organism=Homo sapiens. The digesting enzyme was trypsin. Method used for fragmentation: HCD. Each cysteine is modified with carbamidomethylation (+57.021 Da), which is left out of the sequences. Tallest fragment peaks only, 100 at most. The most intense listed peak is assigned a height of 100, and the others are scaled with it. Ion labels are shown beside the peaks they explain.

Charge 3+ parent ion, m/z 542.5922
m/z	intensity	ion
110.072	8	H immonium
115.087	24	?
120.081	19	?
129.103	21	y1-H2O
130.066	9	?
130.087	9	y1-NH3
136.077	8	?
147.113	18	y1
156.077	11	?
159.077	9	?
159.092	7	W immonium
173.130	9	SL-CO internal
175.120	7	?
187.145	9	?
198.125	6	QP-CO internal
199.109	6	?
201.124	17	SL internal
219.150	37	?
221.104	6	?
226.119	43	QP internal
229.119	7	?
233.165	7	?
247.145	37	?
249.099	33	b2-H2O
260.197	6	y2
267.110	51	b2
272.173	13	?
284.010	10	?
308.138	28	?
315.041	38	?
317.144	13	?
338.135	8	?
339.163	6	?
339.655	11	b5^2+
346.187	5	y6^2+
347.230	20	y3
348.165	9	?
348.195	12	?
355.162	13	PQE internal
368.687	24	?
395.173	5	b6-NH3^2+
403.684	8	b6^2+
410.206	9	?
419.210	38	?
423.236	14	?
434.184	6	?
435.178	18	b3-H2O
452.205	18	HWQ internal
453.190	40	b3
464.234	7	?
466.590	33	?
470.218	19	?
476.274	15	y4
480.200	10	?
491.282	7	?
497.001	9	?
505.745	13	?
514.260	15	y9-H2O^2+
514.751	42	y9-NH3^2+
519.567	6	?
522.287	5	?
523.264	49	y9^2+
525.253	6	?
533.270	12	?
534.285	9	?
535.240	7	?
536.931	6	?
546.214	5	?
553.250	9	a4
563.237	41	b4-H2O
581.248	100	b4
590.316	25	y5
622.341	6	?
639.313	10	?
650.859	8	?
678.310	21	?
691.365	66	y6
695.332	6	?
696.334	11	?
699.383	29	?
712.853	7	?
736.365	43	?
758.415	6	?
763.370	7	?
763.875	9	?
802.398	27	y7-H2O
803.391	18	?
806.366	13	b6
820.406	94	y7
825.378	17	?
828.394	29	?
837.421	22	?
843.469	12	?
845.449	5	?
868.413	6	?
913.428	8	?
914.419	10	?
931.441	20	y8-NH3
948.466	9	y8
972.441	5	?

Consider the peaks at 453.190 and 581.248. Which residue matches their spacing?
They sit 128.058 apart, and that matches glutamine (Q) (residue mass 128.059).

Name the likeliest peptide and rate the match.
1) EHWQPQETNESLK [99%]

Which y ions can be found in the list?
y1, y2, y3, y4, y5, y6, y7, y8 and y9.

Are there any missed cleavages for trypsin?
Count: 0.

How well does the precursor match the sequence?
theoretical_mz=542.5900; error=+4.1 ppm.

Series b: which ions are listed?
b2, b3, b4, b5 and b6.